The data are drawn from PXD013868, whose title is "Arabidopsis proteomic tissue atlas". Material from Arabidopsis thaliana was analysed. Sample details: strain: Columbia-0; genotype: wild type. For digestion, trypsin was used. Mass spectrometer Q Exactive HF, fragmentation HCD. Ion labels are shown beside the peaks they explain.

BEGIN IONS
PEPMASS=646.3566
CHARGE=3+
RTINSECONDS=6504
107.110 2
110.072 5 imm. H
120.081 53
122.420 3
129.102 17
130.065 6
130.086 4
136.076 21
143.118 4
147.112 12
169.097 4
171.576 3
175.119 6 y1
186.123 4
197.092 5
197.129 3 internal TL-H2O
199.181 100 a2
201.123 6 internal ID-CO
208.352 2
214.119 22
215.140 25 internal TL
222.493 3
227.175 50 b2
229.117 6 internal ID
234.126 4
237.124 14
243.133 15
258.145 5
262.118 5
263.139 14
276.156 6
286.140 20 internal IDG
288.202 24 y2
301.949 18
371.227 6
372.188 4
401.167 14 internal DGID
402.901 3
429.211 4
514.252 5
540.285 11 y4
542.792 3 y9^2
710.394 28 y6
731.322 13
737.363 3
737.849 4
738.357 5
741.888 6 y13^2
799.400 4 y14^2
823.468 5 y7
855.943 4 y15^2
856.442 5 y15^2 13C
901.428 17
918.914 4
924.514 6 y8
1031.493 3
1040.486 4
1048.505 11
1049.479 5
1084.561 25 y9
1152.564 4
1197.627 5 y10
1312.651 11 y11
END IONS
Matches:
- IIIDGIDIC[Carbamidomethyl]TLGLHDLR: firm
Modifications: carbamidomethylation on C9
Molecular formula: C85H145N23O26S
Matched intensity: 52%
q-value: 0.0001
Observed mass: 1936.048 Da